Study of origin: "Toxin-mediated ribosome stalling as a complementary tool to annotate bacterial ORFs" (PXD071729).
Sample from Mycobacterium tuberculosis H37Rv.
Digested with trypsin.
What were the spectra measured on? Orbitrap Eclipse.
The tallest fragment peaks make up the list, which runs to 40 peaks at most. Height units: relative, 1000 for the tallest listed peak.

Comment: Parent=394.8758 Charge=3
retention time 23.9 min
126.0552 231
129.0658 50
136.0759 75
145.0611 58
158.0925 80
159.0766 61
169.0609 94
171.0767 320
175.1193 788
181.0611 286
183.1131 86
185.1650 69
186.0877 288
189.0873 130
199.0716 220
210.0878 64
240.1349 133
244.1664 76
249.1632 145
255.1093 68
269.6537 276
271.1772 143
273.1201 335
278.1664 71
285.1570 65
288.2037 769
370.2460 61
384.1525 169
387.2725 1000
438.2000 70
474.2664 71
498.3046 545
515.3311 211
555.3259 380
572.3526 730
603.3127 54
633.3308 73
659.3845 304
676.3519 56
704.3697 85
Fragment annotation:
- y1 +R, 175.12
- y6, 633.33
- y7 +A, 704.37
- y1-NH3, 158.09
- a2, 249.16
- imm. Y, 136.08
Suggested sequence: IYTTAGSDAKR
Confidence: probable, 90%
Calculated mass: 1181.6041 Da | Mass error: +1.3 ppm | Matched intensity: 14% | Bond coverage: 3 of 10 | Organism: Mycobacterium tuberculosis | Observed mass: 1181.606 Da | Order taken from the database: I1-T4, G6-K10
Likely interfering peptide: ESGQVIR [z=2] - y2 288.20, y3 387.27, y4 515.33, y5 572.35, y6 659.38